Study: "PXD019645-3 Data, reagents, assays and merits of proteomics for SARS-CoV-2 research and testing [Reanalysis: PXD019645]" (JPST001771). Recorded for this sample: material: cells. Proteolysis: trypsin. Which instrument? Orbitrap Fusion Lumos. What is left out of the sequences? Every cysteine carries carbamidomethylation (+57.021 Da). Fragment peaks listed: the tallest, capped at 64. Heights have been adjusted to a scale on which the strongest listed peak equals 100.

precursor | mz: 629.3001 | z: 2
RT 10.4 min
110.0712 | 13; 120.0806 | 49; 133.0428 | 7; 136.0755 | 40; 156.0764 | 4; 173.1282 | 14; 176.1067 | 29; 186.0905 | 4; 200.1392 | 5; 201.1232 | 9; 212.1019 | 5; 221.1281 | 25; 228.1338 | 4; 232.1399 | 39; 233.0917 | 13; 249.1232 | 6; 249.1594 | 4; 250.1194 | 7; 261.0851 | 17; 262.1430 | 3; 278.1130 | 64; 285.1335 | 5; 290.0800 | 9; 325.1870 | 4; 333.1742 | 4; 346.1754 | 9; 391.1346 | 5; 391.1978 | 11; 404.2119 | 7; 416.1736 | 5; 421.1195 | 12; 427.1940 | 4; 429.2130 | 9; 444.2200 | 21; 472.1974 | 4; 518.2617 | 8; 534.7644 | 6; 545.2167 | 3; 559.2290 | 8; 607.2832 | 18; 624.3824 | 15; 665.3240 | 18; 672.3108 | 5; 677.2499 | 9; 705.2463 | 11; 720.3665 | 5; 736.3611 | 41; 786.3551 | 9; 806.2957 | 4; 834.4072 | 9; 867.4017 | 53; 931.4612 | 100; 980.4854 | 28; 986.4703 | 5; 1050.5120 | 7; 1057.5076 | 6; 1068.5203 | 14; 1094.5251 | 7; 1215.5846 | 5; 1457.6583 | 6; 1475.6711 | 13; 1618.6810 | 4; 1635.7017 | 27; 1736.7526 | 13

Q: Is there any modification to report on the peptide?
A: No, none to report.

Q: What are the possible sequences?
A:
1. YNIMAFNAADK (prob. 0.99)

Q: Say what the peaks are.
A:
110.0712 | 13 [?]; 120.0806 | 49 [F immonium]; 133.0428 | 7 [?]; 136.0755 | 40 [Y immonium]; 156.0764 | 4 [?]; 173.1282 | 14 [?]; 176.1067 | 29 [?]; 186.0905 | 4 [?]; 200.1392 | 5 [?]; 201.1232 | 9 [?]; 212.1019 | 5 [?]; 221.1281 | 25 [?]; 228.1338 | 4 [?]; 232.1399 | 39 [?]; 233.0917 | 13 [?]; 249.1232 | 6 [?]; 249.1594 | 4 [?]; 250.1194 | 7 [a(2)]; 261.0851 | 17 [b(2)-NH3]; 262.1430 | 3 [y(2)]; 278.1130 | 64 [b(2)]; 285.1335 | 5 [?]; 290.0800 | 9 [?]; 325.1870 | 4 [?]; 333.1742 | 4 [y(3)]; 346.1754 | 9 [?]; 391.1346 | 5 [?]; 391.1978 | 11 [b(3)]; 404.2119 | 7 [y(4)]; 416.1736 | 5 [?]; 421.1195 | 12 [?]; 427.1940 | 4 [?]; 429.2130 | 9 [?]; 444.2200 | 21 [?]; 472.1974 | 4 [?]; 518.2617 | 8 [y(5)]; 534.7644 | 6 [?]; 545.2167 | 3 [?]; 559.2290 | 8 [?]; 607.2832 | 18 [?]; 624.3824 | 15 [?]; 665.3240 | 18 [y(6)]; 672.3108 | 5 [?]; 677.2499 | 9 [?]; 705.2463 | 11 [?]; 720.3665 | 5 [?]; 736.3611 | 41 [y(7)]; 786.3551 | 9 [?]; 806.2957 | 4 [?]; 834.4072 | 9 [?]; 867.4017 | 53 [y(8)]; 931.4612 | 100 [?]; 980.4854 | 28 [y(9)]; 986.4703 | 5 [?]; 1050.5120 | 7 [?]; 1057.5076 | 6 [?]; 1068.5203 | 14 [?]; 1094.5251 | 7 [y(10)]; 1215.5846 | 5 [?]; 1457.6583 | 6 [?]; 1475.6711 | 13 [?]; 1618.6810 | 4 [?]; 1635.7017 | 27 [?]; 1736.7526 | 13 [?]

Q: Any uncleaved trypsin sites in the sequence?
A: There are none.

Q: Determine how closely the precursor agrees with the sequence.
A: Calculated m/z 629.3003 implies an error of -0.2 ppm.